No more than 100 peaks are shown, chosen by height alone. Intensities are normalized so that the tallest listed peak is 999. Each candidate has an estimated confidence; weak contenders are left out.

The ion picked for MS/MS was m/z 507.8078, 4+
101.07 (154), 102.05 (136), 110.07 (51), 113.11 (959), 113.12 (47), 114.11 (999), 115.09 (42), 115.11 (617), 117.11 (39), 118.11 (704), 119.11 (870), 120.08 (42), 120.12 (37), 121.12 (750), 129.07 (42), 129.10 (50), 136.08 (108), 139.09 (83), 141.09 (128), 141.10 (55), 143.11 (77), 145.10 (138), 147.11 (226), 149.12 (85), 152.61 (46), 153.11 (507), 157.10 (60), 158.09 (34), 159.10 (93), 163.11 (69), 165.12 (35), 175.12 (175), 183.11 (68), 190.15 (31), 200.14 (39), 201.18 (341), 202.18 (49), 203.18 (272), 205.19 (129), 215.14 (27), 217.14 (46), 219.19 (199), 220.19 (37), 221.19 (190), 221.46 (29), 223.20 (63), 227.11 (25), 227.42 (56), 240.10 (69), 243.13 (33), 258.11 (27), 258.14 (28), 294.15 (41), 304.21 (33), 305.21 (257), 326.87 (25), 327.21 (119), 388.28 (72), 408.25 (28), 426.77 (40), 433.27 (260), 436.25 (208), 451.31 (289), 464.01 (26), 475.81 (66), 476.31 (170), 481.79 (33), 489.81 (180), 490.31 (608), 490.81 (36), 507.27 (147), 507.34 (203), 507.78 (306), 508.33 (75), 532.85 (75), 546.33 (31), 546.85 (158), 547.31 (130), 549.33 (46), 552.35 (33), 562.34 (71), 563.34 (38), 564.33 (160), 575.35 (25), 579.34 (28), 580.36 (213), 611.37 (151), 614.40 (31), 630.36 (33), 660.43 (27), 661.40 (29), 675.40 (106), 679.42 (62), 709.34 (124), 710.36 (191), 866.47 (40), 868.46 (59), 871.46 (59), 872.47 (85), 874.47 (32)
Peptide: (itraq8)-QNK(itraq8)LEQVEK(itraq8)
Reliability: 99%
Modified residues: an iTRAQ 8-plex tag on the N-terminus, an iTRAQ 8-plex tag on K3 and an iTRAQ 8-plex tag on K9 | Theoretical neutral mass: 2027.2143 Da | Mass error: -6.0 ppm | Intensity explained: 53% | Bonds covered: 8 of 8 | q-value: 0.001 | Protein: ATP synthase peripheral stalk subunit OSCP, mitochondrial (ATP5PO, A0A8C2NCS2) | Species: Capra hircus | Observed mass: 2027.202 Da | Residues whose order the peaks leave open: none
Labelled peaks: 101.07 -> imm Q; 102.05 -> imm E; 113.11 -> tag reporter; 113.12 -> tag reporter; 114.11 -> tag reporter; 115.11 -> tag reporter; 117.11 -> tag reporter; 118.11 -> tag reporter; 119.11 -> tag reporter; 120.12 -> tag reporter; 121.12 -> tag reporter; 305.21 -> cleaved tag; 433.27 -> b1; 451.31 -> y1; 481.79 -> b3-NH3^2; 490.31 -> b3^2; 490.81 -> b3^2 13C; 546.85 -> b4^2; 547.31 -> b2; 562.34 -> y2-H2O; 580.36 -> y2; 611.37 -> b5^2; 660.43 -> internal NK(itraq8)L; 675.40 -> b6^2; 679.42 -> y3

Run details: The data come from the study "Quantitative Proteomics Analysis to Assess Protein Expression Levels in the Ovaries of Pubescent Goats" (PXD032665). Taxon: Capra hircus. Protease used: trypsin. MS instrument: Q Exactive HF.